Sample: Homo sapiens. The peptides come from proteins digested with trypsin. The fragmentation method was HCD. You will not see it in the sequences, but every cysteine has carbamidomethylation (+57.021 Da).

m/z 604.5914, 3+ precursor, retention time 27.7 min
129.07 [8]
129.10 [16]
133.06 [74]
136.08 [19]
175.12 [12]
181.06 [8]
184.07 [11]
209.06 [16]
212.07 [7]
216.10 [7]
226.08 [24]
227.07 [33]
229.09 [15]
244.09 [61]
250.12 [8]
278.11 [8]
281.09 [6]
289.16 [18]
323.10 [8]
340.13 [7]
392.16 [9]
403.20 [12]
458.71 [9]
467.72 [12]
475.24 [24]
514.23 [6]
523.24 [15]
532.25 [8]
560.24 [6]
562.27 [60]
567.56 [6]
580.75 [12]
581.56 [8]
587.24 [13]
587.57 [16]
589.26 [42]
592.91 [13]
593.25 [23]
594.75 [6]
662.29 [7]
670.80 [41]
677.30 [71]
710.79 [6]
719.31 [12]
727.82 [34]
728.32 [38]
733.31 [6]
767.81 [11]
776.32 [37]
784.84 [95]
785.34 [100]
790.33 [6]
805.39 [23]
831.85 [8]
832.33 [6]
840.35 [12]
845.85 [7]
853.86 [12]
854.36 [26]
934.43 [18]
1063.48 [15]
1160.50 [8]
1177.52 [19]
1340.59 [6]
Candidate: DQNNYNEEKDSWNR (confidence 0.99)
Molecular formula: C74H106N24O30
Matched intensity: 74%
Bond coverage: 12 of 13
Taxon: Homo sapiens
Order not shown by the fragments: D1-Q2
Identified fragments:
* 785.34 = y12++ isotope
* 784.84 = y12++
* 677.30 = y5
* 244.09 = b2
* 562.27 = y4
* 589.26 = y9++
* 670.80 = y10++
* 728.32 = y11++ isotope
* 776.32 = y12-NH3++
* 727.82 = y11++
* 227.07 = b2-NH3
* 226.08 = b2-H2O
* 475.24 = y3
* 805.39 = y6
* 1177.52 = y9
* 136.08 = imm. Y
* 289.16 = y2
* 934.43 = y7
* 229.09 = internal NN
* 1063.48 = y8
* 523.24 = y8-H2O++
* 580.75 = y9-NH3++
* 719.31 = y11-NH3++
* 467.72 = y7++
* 840.35 = y13-NH3++
* 403.20 = y6++
* 175.12 = y1
* 458.71 = y7-H2O++
* 392.16 = internal NNY
* 278.11 = internal NY
* 1160.50 = y9-NH3
* 532.25 = y8++
* 250.12 = internal NY-CO
* 662.29 = y10-NH3++
* 216.10 = a2
* 340.13 = b3-H2O
* 1340.59 = y10